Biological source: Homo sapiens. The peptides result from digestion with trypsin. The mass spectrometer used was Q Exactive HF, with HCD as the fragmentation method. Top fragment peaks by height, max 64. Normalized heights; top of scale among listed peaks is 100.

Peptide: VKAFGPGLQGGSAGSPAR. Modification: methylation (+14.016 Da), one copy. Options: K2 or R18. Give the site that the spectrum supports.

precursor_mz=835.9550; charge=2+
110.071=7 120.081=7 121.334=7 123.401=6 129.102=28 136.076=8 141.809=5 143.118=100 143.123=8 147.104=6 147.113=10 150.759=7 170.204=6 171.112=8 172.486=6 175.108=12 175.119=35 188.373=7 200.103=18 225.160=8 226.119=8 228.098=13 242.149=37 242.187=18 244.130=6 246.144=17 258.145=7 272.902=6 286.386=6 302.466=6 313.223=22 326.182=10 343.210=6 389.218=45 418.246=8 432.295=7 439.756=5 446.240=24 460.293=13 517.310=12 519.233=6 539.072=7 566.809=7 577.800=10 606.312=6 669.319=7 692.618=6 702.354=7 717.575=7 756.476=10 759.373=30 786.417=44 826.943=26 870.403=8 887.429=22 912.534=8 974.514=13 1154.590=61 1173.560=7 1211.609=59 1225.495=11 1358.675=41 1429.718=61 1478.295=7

With the modification at K2, the peptide reads VK[+14.0157]AFGPGLQGGSAGSPAR. Ion(s) y13 at 1154.590, y14 at 1211.609 and y16 at 1429.718: match for K2, no match for R18.

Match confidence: 90%
Interpreted peaks: 175.119 -> y1, 343.210 -> y3, 702.354 -> y8, 759.373 -> y9, 887.429 -> y10, 1154.590 -> y13, 577.800 -> y13^2, 1211.609 -> y14, 606.312 -> y14^2, 1358.675 -> y15, 1429.718 -> y16, 786.417 -> y17^2, 242.187 -> b2, 313.223 -> b3, 460.293 -> b4, 517.310 -> b5, 912.534 -> b9, 326.182 -> y3-NH3, 870.403 -> y10-NH3, 225.160 -> b2-NH3, 432.295 -> a4, 826.943 -> precursor-H2O^2, 143.118 -> GL-CO internal, 171.112 -> GL internal, 242.149 -> LQ internal, 418.246 -> K[+14.0157]AFG internal, 120.081 -> imm. F